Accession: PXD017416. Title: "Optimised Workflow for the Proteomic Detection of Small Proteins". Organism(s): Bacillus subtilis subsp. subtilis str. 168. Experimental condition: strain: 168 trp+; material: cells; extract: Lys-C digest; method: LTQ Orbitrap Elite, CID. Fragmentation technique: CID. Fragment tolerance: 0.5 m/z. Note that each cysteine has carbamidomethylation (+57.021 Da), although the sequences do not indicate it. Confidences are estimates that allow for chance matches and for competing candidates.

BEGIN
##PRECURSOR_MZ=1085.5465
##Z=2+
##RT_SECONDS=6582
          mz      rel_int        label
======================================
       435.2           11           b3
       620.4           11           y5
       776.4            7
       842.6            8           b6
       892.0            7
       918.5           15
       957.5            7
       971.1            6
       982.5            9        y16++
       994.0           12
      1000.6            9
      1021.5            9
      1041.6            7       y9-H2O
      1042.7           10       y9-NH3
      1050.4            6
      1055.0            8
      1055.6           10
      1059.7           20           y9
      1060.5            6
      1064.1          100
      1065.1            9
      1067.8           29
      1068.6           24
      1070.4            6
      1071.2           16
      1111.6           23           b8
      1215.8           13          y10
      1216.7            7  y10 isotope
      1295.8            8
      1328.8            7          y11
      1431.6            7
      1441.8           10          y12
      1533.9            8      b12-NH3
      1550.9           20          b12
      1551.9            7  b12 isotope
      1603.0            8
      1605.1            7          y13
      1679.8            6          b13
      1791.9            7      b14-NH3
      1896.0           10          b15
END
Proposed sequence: (+43.01)-YEVMYIIRPNIDEESKK [0.90]
Mods: carbamylation on the N-terminus; Calculated monoisotopic mass: 2169.0776 Da; Matched intensity: 39%; Cleavages seen: 10 of 16; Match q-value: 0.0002; Species: Bacillus subtilis; Observed mass: 2169.078 Da; Residues whose order the peaks leave open: E2-V3, P9-D12, E14-S15